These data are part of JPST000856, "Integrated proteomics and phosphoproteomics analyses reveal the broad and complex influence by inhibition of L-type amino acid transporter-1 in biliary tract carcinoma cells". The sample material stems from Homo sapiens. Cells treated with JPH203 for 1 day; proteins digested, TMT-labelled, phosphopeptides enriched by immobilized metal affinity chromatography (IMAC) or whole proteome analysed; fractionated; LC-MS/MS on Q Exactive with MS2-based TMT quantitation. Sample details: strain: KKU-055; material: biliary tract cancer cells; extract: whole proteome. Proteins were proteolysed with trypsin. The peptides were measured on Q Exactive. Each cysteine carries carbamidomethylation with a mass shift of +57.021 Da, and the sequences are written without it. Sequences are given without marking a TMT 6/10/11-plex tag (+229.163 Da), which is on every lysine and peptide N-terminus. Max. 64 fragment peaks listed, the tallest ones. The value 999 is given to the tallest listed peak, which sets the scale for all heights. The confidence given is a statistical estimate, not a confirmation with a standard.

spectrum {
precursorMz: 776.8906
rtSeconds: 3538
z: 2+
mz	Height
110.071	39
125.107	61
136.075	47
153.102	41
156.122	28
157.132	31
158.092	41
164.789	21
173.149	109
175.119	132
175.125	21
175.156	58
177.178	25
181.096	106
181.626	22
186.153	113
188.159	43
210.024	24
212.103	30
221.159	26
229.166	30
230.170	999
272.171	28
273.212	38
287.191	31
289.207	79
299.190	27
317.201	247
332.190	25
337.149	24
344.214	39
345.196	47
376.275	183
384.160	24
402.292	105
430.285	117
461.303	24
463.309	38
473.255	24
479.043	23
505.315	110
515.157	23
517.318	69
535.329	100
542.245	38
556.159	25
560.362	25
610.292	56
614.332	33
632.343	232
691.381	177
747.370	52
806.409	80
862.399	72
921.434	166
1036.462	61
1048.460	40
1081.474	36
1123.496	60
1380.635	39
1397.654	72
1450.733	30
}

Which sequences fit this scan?
1. SISN(deam)DDGEEK: firm

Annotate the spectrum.
376.28: y1, 505.32: y2, 691.38: y4, 806.41: y5, 921.43: y6, 1036.46: y7, 1123.50: y8, 317.20: b1, 430.29: b2, 517.32: b3, 632.34: b4, 747.37: b5, 862.40: b6, 1048.46: b8, 614.33: b4-H2O, 289.21: a1, 402.29: a2, 230.17: whole tag

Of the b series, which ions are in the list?
b1, b2, b3, b4, b5, b6 and b8.

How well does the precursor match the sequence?
The theoretical value, m/z 776.8908, yields a relative error of -0.2 ppm.